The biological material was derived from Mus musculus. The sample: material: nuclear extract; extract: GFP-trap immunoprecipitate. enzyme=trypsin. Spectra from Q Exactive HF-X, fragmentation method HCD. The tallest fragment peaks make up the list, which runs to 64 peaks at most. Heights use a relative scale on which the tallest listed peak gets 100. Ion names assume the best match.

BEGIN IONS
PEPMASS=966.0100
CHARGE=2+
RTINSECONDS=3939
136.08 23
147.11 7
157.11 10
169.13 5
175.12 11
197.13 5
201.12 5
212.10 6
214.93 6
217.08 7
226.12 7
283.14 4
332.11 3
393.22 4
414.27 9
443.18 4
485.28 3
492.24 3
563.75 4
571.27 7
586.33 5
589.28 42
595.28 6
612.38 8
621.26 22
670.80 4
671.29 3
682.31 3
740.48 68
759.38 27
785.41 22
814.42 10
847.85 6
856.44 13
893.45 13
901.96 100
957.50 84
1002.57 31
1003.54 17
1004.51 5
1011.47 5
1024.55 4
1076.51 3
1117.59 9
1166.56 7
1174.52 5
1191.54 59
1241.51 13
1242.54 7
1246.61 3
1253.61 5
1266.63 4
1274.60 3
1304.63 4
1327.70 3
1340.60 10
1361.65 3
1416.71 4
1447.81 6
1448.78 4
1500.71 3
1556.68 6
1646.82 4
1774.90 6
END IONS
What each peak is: {"y1 +K": 147.11, "y4 +PLG": 414.27, "y7 +IGR": 740.48, "y9 +FD": 1002.57, "y10 +D": 1117.59, "y15": 1774.90, "b6": 814.42, "b8 +DF": 1076.51, "b9 +D": 1191.54, "b10 +I": 1304.63, "b11 +G": 1361.65, "b12^2 +R": 759.38, "b9-NH3": 1174.52, "b12-NH3": 1500.71, "precursor-NH3^2": 957.50}
Best hit: RQWTLEDFDIGRPLGK (confidence 99%)
Chemical formula: C87H135N25O25 | Error: -0.3 ppm | Bonds covered: 9 of 15 | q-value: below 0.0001 | Order taken from the database: Q2-E6, P13-G15